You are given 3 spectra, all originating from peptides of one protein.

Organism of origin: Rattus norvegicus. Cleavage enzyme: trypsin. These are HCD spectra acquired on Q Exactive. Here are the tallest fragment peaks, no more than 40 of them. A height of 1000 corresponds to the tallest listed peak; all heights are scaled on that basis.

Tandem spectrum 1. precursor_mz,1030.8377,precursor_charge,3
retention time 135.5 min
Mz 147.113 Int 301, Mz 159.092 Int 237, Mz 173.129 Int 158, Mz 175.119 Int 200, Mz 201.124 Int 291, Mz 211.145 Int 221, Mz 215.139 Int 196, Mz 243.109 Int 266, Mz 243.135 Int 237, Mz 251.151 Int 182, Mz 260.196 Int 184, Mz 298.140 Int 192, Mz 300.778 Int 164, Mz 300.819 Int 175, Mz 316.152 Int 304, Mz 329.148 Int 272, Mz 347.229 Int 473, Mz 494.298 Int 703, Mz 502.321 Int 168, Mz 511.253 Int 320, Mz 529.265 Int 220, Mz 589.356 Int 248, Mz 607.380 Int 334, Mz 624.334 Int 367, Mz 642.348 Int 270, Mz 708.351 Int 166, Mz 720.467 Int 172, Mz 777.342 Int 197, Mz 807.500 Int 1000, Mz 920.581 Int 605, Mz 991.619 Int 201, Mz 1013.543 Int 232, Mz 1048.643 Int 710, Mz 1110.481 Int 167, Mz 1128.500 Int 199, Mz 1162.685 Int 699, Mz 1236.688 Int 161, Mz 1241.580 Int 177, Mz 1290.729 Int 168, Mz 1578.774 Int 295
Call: LSDFGQETSYIEDNSNQNGAISLIFSLK
Match confidence: almost certain
Peak labels:
147.113  y1
173.129  a2
201.124  b2
215.139  int. IE-CO
243.109  int. NQ
243.135  int. IE
260.196  y2
298.140  b3-H2O
316.152  b3
347.229  y3
494.298  y4
607.380  y5
720.467  y6
777.342  b7
807.500  y7
920.581  y8
991.619  y9
1048.643  y10
1110.481  b10-H2O
1128.500  b10
1162.685  y11
1241.580  b11
1290.729  y12

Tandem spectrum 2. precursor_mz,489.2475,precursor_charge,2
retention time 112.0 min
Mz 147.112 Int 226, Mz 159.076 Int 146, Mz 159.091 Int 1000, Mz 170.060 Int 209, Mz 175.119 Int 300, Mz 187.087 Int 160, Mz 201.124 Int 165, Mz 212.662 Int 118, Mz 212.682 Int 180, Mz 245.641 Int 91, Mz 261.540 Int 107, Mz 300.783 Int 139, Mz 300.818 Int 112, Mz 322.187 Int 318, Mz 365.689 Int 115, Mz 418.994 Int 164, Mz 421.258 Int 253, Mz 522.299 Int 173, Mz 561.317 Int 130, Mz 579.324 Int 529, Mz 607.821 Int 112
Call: [Gln->pyro-Glu]-QTWGTVFR
Match confidence: almost certain
Peak labels:
159.076  int. GT
159.091  imm W
175.119  y1
201.124  int. TV
322.187  y2
421.258  y3
522.299  y4
561.317  y5-H2O
579.324  y5

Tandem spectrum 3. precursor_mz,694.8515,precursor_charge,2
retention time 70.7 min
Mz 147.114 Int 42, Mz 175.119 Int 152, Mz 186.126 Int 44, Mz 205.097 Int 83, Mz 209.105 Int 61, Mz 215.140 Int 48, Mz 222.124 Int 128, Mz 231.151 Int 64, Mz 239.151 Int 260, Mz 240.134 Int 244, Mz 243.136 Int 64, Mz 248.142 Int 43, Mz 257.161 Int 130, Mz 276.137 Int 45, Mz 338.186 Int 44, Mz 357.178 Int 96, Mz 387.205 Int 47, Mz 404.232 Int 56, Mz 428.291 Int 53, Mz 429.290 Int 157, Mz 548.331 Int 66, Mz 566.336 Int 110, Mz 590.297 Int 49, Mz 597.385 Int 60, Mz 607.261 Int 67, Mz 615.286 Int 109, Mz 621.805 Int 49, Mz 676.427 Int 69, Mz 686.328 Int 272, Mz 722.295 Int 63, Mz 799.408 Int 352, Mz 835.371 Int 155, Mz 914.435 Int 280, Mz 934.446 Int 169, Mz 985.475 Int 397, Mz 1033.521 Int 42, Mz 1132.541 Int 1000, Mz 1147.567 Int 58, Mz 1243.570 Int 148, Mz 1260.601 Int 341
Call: KQFADIAYNYR
Match confidence: almost certain
Peak labels:
175.119  y1
239.151  b2-H2O
240.134  b2-NH3
248.142  int. QF-CO
257.161  b2
276.137  int. QF
338.186  y2
387.205  b3-NH3
404.232  b3
590.297  b5
615.286  y4
621.805  y10-H2O++
686.328  y5
799.408  y6
914.435  y7
985.475  y8
1033.521  b9-H2O
1132.541  y9
1243.570  y10-NH3
1260.601  y10

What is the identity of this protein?
Phenylalanine-4-hydroxylase (Pah, P04176).

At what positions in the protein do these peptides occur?
LSDFGQETSYIEDNSNQNGAISLIFSLK (15-42), KQFADIAYNYR (159-169), QTWGTVFR (185-192).

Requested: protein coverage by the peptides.
The covered part amounts to 47 of 453 residues (10%).